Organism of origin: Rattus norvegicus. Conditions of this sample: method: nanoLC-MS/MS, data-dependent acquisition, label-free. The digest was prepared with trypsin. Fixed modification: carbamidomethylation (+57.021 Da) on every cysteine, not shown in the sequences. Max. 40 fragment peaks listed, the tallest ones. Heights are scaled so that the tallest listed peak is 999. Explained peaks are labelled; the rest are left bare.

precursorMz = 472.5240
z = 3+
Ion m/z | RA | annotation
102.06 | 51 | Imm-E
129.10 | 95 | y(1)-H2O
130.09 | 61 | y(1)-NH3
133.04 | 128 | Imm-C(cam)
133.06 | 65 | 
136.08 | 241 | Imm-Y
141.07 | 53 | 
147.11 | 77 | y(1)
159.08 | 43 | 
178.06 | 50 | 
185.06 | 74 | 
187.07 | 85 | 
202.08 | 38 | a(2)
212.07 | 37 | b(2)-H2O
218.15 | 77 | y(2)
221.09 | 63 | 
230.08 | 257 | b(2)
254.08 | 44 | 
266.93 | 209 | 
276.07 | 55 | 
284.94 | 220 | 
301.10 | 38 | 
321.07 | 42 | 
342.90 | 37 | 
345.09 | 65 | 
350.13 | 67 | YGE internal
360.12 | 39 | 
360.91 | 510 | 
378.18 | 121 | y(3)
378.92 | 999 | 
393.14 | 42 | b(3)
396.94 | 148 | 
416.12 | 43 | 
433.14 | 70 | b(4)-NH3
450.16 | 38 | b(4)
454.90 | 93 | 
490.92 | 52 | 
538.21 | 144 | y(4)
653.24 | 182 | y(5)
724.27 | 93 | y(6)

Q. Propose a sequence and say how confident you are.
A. DNYGELADCCAK
Confidence: 99%